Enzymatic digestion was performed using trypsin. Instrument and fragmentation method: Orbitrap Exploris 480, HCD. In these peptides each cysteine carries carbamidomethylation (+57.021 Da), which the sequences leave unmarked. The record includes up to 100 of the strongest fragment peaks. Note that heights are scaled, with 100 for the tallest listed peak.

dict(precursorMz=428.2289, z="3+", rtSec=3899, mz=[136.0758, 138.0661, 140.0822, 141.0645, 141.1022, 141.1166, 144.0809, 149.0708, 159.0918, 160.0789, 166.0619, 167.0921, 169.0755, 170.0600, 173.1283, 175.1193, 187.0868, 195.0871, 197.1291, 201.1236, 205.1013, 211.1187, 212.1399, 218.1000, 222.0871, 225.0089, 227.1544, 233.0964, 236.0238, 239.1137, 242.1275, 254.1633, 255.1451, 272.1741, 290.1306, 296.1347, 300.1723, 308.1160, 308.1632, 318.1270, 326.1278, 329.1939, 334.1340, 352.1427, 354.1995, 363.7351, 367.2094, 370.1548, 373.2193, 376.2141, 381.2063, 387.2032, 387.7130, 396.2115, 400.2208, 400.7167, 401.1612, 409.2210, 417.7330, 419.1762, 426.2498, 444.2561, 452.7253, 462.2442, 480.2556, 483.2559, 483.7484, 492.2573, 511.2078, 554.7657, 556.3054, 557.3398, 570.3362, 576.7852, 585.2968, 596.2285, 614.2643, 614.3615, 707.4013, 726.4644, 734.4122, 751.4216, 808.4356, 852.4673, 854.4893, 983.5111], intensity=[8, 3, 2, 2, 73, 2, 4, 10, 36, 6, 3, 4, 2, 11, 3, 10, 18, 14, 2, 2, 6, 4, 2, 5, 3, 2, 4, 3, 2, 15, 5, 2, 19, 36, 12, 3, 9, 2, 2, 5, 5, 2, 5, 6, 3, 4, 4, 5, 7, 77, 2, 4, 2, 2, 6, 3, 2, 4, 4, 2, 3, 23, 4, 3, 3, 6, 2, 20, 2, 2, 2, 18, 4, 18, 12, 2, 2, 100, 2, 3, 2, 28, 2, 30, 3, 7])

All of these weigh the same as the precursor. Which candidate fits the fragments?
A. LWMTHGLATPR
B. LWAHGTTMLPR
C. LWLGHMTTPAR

A, that is, LWMTHGLATPR. b and y ions matched to peaks: 13 for A, 6 for B and 6 for C.

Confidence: near certain, 99%
Ions assigned: 614.3615 y6, 376.2141 y7++, 159.0918 imm W, 272.1741 y2, 852.4673 y8, 751.4216 y7, 444.2561 y4, 492.2573 y9++, 255.1451 y2-NH3, 557.3398 y5, 576.7852 y10-NH3++, 239.1137 internal-TH, 195.0871 internal-HG, 585.2968 y10++, 290.1306 internal-WM-CO, 175.1193 y1, 300.1723 b2, 373.2193 y3, 983.5111 y9, 205.1013 internal-MT-CO, 352.1427 internal-MTH-H2O, 483.2559 y9-H2O++, 318.1270 internal-WM, 370.1548 internal-MTH, 211.1187 internal-TH-CO, 417.7330 y8-H2O++, 167.0921 internal-HG-CO, 367.2094 y7-H2O++, 409.2210 internal-THGL, 296.1347 internal-THG, 233.0964 internal-MT, 426.2498 y4-H2O, 419.1762 internal-WMT, 483.7484 y9-NH3++, 254.1633 y2-H2O, 401.1612 internal-WMT-H2O